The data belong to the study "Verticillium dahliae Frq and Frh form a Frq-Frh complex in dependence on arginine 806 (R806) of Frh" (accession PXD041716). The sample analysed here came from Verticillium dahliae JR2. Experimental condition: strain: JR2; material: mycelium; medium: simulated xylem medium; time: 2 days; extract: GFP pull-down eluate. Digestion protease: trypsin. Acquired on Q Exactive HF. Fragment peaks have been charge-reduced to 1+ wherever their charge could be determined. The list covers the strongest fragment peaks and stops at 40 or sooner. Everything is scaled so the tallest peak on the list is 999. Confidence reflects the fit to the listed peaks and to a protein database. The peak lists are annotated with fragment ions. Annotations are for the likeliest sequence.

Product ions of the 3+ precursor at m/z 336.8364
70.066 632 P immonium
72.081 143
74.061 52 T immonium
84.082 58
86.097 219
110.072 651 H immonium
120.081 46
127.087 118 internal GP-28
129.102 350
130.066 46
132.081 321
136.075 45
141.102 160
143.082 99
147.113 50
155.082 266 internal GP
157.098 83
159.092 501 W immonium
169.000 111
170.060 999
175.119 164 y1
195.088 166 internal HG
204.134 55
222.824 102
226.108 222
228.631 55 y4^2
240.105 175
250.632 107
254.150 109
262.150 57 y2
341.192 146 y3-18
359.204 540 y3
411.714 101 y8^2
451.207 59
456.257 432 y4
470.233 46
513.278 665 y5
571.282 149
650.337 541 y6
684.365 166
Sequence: WATHGPPSR
Confidence: fairly confident, 90%
Monoisotopic mass: 1007.4937 Da | Share of listed intensity explained: 56% | Bonds covered: 7 of 8 | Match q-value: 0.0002 | Protein match: glutamine--fructose-6-phosphate transaminase (isomerizing) (BJF96_g2145, A0A2J8DGY3) | Residues: 88-96 | Order taken from the database: A2-T3